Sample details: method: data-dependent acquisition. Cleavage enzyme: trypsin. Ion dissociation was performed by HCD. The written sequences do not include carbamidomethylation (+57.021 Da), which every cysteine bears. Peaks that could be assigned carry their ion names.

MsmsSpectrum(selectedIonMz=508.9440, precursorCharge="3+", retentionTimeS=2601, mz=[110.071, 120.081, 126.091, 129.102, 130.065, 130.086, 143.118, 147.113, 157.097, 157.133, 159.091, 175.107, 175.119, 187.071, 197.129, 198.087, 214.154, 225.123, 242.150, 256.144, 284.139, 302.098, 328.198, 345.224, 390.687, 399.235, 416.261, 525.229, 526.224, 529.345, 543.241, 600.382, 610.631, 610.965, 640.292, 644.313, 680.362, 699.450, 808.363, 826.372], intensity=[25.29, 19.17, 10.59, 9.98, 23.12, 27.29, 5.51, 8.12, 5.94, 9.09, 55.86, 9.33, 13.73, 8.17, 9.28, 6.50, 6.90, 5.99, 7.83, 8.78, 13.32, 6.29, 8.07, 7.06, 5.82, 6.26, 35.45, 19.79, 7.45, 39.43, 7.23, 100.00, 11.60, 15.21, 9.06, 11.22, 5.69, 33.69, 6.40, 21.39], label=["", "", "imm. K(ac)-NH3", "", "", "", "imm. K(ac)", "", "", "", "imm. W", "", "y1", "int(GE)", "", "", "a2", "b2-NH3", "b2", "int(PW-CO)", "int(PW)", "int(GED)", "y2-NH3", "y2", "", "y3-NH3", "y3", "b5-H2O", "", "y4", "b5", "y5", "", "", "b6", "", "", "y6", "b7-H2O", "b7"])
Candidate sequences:
1. QLGEDPWVAIAK[Acetyl]R: 90%
Modified residues: acetylation on K12; Error: +0.4 ppm; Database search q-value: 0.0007; Observed mass: 1523.810 Da